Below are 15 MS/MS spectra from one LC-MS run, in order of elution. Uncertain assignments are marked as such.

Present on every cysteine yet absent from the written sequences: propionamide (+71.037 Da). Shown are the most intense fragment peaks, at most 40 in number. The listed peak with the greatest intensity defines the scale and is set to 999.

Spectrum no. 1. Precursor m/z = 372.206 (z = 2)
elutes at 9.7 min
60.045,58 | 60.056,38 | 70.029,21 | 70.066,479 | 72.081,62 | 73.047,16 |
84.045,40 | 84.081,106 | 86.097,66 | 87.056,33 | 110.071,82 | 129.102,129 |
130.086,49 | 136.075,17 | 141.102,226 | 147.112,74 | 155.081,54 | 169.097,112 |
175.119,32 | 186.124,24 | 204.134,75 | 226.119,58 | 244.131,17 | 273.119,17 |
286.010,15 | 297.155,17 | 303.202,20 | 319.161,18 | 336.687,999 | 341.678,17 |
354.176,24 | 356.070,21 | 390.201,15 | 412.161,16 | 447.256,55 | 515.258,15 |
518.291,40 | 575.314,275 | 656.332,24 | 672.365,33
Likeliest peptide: APGAGSVGK (prob. 0.99)
Cleavages seen: 8 of 8
Organism: Bos taurus
Order taken from the database: none
Peak identities: 60.05 imm. S, 70.07 imm. P, 72.08 imm. V, 84.08 imm. K-NH3, 129.10 y1-H2O, 130.09 y1-NH3, 141.10 a2, 147.11 y1, 155.08 internal-PG, 169.10 b2, 186.12 y2-H2O, 204.13 y2, 226.12 b3, 244.13 internal-GSV, 273.12 internal-GAGS, 297.16 b4, 303.20 y3, 336.69 y8++, 354.18 b5, 447.26 y5, 518.29 y6, 575.31 y7, 672.37 y8

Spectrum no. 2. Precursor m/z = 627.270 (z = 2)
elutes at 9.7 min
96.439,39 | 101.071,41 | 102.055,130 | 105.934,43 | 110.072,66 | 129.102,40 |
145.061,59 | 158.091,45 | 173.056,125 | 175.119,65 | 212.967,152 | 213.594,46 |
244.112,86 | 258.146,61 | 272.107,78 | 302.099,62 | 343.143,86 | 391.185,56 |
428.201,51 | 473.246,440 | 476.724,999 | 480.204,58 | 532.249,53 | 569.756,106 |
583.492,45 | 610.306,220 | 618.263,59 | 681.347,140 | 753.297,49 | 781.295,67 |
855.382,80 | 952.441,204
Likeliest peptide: DGEPCAHPNSR (prob. 0.99)
Cleavages seen: 8 of 10
Organism: Bos taurus
Order taken from the database: P8-S10
Peak identities: 102.06 imm. E, 110.07 imm. H, 145.06 a2, 158.09 y1-NH3, 173.06 b2, 175.12 y1, 244.11 internal-PC-CO, 272.11 internal-PC, 302.10 b3, 343.14 internal-PCA, 428.20 y7++, 473.25 y4, 476.72 y8++, 480.20 internal-PCAH, 569.76 y10++, 610.31 y5, 618.26 precursor-H2O++, 681.35 y6, 753.30 a7, 781.30 b7, 855.38 y7, 952.44 y8

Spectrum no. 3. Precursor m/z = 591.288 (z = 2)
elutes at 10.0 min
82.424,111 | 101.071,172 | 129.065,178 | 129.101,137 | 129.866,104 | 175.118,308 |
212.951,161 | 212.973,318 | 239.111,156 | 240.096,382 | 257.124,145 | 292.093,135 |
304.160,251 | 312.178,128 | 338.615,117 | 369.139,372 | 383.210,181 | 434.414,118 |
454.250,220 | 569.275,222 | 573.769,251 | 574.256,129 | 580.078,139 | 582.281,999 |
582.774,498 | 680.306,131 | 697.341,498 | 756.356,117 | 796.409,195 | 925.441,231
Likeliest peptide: QQEVQDAAHR (prob. 0.99)
Cleavages seen: 8 of 9
Organism: Bos taurus
Order taken from the database: none
Peak identities: 101.07 a1, 175.12 y1, 239.11 b2-H2O, 240.10 b2-NH3, 257.12 b2, 312.18 y2, 369.14 b3-NH3, 383.21 y3, 454.25 y4, 569.28 y5, 582.28 precursor-H2O++, 582.77 precursor-NH3++, 680.31 y6-NH3, 697.34 y6, 796.41 y7, 925.44 y8

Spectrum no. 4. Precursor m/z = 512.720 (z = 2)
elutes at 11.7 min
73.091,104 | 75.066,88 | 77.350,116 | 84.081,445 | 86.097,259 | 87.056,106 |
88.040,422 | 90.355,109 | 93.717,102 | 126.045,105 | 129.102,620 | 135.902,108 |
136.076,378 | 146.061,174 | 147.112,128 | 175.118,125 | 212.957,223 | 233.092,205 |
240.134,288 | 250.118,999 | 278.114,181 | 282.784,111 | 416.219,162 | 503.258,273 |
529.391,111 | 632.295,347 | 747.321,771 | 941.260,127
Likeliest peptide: NYDESGSPR (prob. 0.99)
Cleavages seen: 5 of 8
Organism: Bos taurus
Order taken from the database: N1-Y2, G6-P8
Peak identities: 87.06 a1, 88.04 imm. D, 136.08 imm. Y, 175.12 y1, 250.12 a2, 278.11 b2, 416.22 y4, 503.26 y5, 632.30 y6, 747.32 y7

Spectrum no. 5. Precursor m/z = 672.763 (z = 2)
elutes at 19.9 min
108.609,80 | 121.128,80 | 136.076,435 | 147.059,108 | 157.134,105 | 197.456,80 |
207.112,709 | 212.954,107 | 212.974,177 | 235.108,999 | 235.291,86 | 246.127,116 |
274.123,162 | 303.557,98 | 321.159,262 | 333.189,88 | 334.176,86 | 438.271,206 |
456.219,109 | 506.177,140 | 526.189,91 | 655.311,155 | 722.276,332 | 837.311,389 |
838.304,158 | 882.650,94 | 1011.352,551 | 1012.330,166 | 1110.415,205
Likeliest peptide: AYVCDGDNDCK (prob. 0.99)
Cleavages seen: 5 of 10
Organism: Bos taurus
Order taken from the database: A1-Y2, G6-D9, C10-K11
Peak identities: 136.08 imm. Y, 207.11 a2, 235.11 b2, 246.13 internal-VC-CO, 274.12 internal-VC, 321.16 y2, 334.18 b3, 506.18 y8++, 722.28 y6, 837.31 y7, 1011.35 y8, 1110.42 y9

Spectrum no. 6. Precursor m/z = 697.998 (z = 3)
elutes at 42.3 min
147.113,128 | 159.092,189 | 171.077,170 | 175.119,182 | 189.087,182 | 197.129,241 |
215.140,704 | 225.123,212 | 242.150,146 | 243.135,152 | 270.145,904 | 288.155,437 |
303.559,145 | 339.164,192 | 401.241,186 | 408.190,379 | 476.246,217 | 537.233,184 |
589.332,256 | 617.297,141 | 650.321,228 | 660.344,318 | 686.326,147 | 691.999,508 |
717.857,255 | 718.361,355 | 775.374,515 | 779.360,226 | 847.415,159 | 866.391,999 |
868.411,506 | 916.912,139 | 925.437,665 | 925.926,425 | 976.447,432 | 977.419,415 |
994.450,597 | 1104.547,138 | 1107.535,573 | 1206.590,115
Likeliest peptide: ELNWDDSKKEEELETAR (prob. 0.99)
Cleavages seen: 11 of 16
Organism: Bos taurus
Order taken from the database: E1-L2, S7-K8, E14-A16
Peak identities: 159.09 imm. W, 175.12 y1, 215.14 a2, 225.12 b2-H2O, 243.14 b2, 339.16 b3-H2O, 476.25 y4, 589.33 y5, 660.34 y11++, 692.00 precursor-H2O+++, 717.86 y12++, 718.36 y12++ iso1, 775.37 y13++, 847.42 y7, 868.41 y14++, 916.91 y15-NH3++, 925.44 y15++, 976.45 y8, 1104.55 y9
Probable co-eluting peptide: STVLQSELESCK, charge 2, m/z 697.84; its peaks: 147.11 y1, 189.09 b2, 288.16 b3, 401.24 b4, 408.19 y3, 537.23 y4, 650.32 y5, 779.36 y6, 866.39 y7, 994.45 y8, 1107.54 y9

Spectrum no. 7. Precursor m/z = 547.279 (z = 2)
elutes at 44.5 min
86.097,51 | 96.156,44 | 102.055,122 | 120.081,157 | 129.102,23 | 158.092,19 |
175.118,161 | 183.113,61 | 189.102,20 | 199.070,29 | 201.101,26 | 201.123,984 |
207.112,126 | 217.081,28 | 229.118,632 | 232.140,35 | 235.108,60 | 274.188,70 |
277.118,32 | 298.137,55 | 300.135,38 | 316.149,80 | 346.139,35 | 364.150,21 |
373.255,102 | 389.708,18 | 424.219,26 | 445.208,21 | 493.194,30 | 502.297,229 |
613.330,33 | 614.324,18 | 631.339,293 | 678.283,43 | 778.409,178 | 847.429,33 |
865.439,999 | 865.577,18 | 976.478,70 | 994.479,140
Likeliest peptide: VESFEEVVR (prob. 0.99)
Cleavages seen: 8 of 8
Organism: Bos taurus
Order taken from the database: none
Peak identities: 102.06 imm. E, 120.08 imm. F, 158.09 y1-NH3, 175.12 y1, 199.07 internal-ES-H2O, 201.12 a2, 207.11 internal-SF-CO, 217.08 internal-ES, 229.12 b2, 235.11 internal-SF, 274.19 y2, 277.12 internal-FE, 298.14 b3-H2O, 316.15 b3, 346.14 internal-ESF-H2O, 364.15 internal-ESF, 373.26 y3, 389.71 y6++, 424.22 y7-H2O++, 445.21 b4-H2O, 493.19 internal-ESFE, 502.30 y4, 613.33 y5-H2O, 631.34 y5, 778.41 y6, 847.43 y7-H2O, 865.44 y7, 976.48 y8-H2O, 994.48 y8

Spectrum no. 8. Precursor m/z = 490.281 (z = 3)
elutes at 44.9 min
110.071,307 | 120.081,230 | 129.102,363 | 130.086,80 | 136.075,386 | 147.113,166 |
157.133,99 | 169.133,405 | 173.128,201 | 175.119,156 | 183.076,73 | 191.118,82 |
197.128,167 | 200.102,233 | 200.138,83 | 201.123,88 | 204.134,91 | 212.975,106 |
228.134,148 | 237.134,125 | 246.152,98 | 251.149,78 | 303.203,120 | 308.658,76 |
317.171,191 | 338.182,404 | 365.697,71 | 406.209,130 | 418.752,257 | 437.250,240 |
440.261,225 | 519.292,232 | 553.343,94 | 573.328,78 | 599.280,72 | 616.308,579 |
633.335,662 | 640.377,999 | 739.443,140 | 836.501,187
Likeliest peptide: KYNINPVSLHVGK (prob. 0.99)
Cleavages seen: 10 of 12
Organism: Bos taurus
Order taken from the database: K1-N3
Peak identities: 110.07 imm. H, 129.10 y1-H2O, 130.09 y1-NH3, 136.08 imm. Y, 147.11 y1, 169.13 internal-PV-CO, 173.13 internal-SL-CO, 197.13 internal-PV, 200.14 internal-NI-CO, 201.12 internal-SL, 204.13 y2, 228.13 internal-NI, 237.13 internal-HV, 251.15 internal-LH, 303.20 y3, 308.66 b5-NH3++, 317.17 b5++, 338.18 internal-SLH, 365.70 b6++, 406.21 b3, 418.75 y8++, 437.25 internal-VSLH, 440.26 y4, 519.29 b4, 553.34 y5, 616.31 b5-NH3, 633.34 b5, 640.38 y6, 739.44 y7, 836.50 y8

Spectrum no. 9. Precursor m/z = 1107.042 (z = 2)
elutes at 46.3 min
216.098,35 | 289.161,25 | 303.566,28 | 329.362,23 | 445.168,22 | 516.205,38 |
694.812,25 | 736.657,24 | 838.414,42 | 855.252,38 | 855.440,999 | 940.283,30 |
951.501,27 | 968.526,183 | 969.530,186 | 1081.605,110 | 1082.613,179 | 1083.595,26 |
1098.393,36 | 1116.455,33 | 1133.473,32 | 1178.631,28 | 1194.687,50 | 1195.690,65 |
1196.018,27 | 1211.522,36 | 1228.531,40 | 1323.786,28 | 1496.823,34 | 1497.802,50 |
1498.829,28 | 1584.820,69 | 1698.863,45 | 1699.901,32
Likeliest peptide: NTNDANSCQIIIPQNQVNR (prob. 0.99)
Cleavages seen: 8 of 18
Order taken from the database: N1-T2, N3-D4, N6-Q9, P13-V17, N18-R19
Peak identities: 216.10 b2, 289.16 y2, 445.17 b4, 516.21 b5, 838.41 y7-NH3, 855.44 y7, 951.50 y8-NH3, 968.53 y8, 969.53 y8 iso1, 1081.61 y9, 1194.69 y10, 1195.69 y10 iso1, 1228.53 b11-NH3

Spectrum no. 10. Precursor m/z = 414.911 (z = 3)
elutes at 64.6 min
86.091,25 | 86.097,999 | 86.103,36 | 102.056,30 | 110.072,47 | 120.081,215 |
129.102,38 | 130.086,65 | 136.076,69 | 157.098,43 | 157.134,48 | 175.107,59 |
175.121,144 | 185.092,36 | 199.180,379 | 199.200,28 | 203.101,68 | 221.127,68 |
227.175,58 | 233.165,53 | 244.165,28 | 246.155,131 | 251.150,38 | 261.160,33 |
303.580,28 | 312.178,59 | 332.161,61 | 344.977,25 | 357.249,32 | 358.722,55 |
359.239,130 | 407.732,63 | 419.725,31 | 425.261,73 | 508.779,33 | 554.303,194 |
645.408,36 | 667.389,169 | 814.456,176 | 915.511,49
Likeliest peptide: LITTFLELHR (prob. 0.99)
Cleavages seen: 8 of 9
Organism: Bos taurus
Order taken from the database: none
Peak identities: 86.10 imm. L/I, 102.06 imm. E, 110.07 imm. H, 120.08 imm. F, 175.11 internal-TT-CO, 175.12 y1, 185.09 internal-TT-H2O, 199.18 a2, 203.10 internal-TT, 227.18 b2, 233.17 internal-FL-CO, 251.15 internal-LH, 261.16 internal-FL, 312.18 y2, 407.73 y6++, 425.26 y3, 508.78 y8++, 554.30 y4, 667.39 y5, 814.46 y6, 915.51 y7

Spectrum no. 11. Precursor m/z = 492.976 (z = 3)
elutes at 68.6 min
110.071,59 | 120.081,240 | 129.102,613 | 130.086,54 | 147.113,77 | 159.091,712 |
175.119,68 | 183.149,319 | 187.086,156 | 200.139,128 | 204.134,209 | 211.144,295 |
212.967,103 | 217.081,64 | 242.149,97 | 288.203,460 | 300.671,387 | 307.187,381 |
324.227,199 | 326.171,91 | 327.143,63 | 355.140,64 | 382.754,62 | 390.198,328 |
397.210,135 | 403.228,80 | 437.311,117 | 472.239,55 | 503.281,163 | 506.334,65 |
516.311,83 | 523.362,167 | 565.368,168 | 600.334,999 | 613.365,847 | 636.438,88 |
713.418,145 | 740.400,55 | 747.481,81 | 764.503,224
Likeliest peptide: AKPLLLQLPIGEGK (prob. 0.99)
Cleavages seen: 9 of 13
Organism: Bos taurus
Order taken from the database: A1-K2, P3-L5, G11-E12
Peak identities: 129.10 y1-H2O, 130.09 y1-NH3, 147.11 y1, 187.09 y4-NH3++, 200.14 b2, 204.13 y2, 300.67 y6++, 324.23 internal-PLL, 382.75 b7++, 390.20 y4, 397.21 internal-PIGE, 437.31 internal-PLLL, 503.28 y5, 506.33 b5-NH3, 523.36 b5, 565.37 internal-PLLLQ, 600.33 y6, 636.44 b6, 713.42 y7, 747.48 b7-NH3, 764.50 b7

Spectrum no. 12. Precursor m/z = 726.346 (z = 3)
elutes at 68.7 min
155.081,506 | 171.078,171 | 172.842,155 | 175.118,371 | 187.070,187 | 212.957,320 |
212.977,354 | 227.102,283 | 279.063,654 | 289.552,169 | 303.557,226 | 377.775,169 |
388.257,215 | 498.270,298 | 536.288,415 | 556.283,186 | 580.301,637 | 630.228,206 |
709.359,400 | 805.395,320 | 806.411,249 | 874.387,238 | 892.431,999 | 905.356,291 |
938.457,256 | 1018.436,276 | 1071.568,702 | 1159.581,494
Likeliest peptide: AEGENEFQIPGISGSASDQLK (prob. 0.90)
Cleavages seen: 6 of 20
Organism: Bos taurus
Order taken from the database: A1-E6, F7-Q8, P10-I12, G14-D18, Q19-K21
Peak identities: 388.26 y3, 580.30 y12++, 630.23 b6, 805.40 y8, 892.43 y9, 905.36 b8, 1018.44 b9, 1159.58 y12

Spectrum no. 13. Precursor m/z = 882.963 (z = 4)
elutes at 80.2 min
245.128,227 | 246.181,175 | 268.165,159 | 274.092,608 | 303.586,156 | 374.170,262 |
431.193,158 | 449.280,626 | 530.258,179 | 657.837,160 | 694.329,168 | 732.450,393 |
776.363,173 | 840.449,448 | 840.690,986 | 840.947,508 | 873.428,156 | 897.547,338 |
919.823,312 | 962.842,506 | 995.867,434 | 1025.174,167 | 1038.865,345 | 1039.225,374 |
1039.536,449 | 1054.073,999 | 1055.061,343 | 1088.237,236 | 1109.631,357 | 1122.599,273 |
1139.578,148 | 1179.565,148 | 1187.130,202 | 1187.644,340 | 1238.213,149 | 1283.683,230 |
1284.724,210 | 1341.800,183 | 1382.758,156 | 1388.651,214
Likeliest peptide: IGPFEVESALIEHPAVAESAVVSSPDPIRGEVVK (prob. 0.90)
Cleavages seen: 13 of 33
Organism: Bos taurus
Order taken from the database: I1-P3, S8-I11, P14-V21, P25-D26, P27-V32, V33-K34
Peak identities: 245.13 internal-PF, 246.18 y2, 268.17 b3, 374.17 internal-PFE, 431.19 internal-GPFE, 449.28 y8++, 897.55 y8, 919.82 y27+++, 962.84 y28+++, 995.87 y29+++, 1038.87 y30+++, 1054.07 y21++, 1109.63 y10, 1122.60 y22++, 1187.13 y23++, 1283.68 y12, 1382.76 y13

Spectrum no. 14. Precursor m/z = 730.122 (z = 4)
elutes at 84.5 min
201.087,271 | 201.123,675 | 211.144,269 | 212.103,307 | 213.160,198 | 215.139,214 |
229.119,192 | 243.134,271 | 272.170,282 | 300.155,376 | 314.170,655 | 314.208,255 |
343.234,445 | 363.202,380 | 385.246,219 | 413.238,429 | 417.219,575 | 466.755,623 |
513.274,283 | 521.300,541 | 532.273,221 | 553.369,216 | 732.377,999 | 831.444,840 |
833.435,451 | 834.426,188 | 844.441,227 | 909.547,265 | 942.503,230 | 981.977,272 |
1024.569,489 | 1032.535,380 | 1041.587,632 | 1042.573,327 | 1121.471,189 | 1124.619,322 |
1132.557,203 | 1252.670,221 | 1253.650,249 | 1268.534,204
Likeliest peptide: LAEVLEAVMPHMDQTPNPLVSSVFHR (prob. 0.60) or something else (prob. 0.40)
Peak identities: 300.16 internal-AEV, 314.17 b3, 385.25 a4, 413.24 b4, 521.30 y9++, 732.38 y6, 831.44 y7, 1041.59 y9, 1252.67 y11

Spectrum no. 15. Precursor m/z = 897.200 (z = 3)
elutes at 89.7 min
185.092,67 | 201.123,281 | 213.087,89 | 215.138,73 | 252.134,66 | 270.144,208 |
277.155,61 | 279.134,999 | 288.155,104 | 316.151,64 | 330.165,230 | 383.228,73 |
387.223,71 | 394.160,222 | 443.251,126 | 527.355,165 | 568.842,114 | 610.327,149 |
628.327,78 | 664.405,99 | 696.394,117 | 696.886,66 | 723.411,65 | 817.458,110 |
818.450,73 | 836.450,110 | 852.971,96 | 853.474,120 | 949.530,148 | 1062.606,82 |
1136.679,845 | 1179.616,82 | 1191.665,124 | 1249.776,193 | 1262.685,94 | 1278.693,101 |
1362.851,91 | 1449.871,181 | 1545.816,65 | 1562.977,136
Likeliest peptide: LSSLVATQDLVISLLPYVLHPLVAK (prob. 0.90)
Cleavages seen: 9 of 24
Organism: Bos taurus
Order taken from the database: L1-S2, L4-V11, P16-L19, P21-K25
Peak identities: 201.12 b2, 270.14 b3-H2O, 288.16 b3, 383.23 b4-H2O, 387.22 internal-SSLV, 527.36 y5, 568.84 y10++, 664.41 y6, 1136.68 y10, 1249.78 y11, 1362.85 y12, 1449.87 y13, 1562.98 y14

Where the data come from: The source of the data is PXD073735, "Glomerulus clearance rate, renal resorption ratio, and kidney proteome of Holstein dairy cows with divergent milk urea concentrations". The biological source of the sample is Bos taurus. The sample: strain: German Holstein; material: kidney cortex and medulla; medium: total mixed ration, 15% crude protein. Digest: trypsin. Spectra from Q Exactive HF.